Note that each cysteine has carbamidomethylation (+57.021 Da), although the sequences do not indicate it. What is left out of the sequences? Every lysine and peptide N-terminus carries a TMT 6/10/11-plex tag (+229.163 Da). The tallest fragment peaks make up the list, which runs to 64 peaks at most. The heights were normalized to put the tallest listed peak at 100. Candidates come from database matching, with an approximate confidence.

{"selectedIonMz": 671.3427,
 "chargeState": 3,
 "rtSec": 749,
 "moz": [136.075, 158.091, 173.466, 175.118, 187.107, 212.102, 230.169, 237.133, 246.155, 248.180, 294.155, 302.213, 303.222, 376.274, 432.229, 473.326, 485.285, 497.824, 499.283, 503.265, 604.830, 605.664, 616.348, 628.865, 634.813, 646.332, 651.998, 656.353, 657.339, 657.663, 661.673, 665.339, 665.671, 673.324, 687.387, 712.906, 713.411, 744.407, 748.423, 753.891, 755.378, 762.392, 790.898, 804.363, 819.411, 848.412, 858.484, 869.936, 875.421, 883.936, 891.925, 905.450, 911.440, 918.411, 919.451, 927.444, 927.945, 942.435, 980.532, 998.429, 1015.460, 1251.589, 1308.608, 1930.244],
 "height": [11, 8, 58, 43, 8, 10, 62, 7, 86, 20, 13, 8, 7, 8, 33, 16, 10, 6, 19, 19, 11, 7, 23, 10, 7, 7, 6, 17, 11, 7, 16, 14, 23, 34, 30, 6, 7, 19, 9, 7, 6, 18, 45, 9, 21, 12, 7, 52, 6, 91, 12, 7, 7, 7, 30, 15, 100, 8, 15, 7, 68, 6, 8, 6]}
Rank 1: SDALAGPRPNMPSNEAR [99%]
Modified residues: only the fixed ones; Chemical formula: C80[13C]4H139N26[15N]O28S; Theoretical neutral mass: 2011.0108 Da; Precursor mass error: -2.3 ppm; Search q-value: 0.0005; From protein: mevalonate kinase (CTHT_0065480, G0SG90); Observed mass: 2011.006 Da; Order not fixed by the main ion series: P7-R8, P12-S13
Annotated peaks: 158.091 -> y1-NH3; 175.118 -> y1; 212.102 -> int(PN); 230.169 -> cleaved tag; 246.155 -> y2; 432.229 -> b2; 499.283 -> b8++; 503.265 -> b3; 604.830 -> b10++; 616.348 -> b4; 634.813 -> y11++; 665.339 -> precursor-H2O+++; 665.671 -> precursor-NH3+++; 673.324 -> y6; 687.387 -> b5; 744.407 -> b6; 755.378 -> y14++; 762.392 -> b13++; 790.898 -> y15++; 804.363 -> y7; 819.411 -> b14++; 848.412 -> y16++; 875.421 -> b15-NH3++; 883.936 -> b15++; 918.411 -> y8; 919.451 -> b16++; 980.532 -> b8-NH3; 998.429 -> y9-NH3; 1015.460 -> y9; 1251.589 -> y11-NH3; 1308.608 -> y12-NH3

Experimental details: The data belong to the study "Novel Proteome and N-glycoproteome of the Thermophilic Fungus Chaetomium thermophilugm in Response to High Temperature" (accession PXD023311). Species sampled: Thermochaetoides thermophila. Conditions of this sample: strain: CGMCC 3.17990; material: mycelium; medium: CCM medium; time: 3 days growth; temperature: 30, 50 and 55 °C mixed in one TMT set; fraction: 2. Protease used: trypsin. MS/MS on Q Exactive Plus, fragmentation by HCD.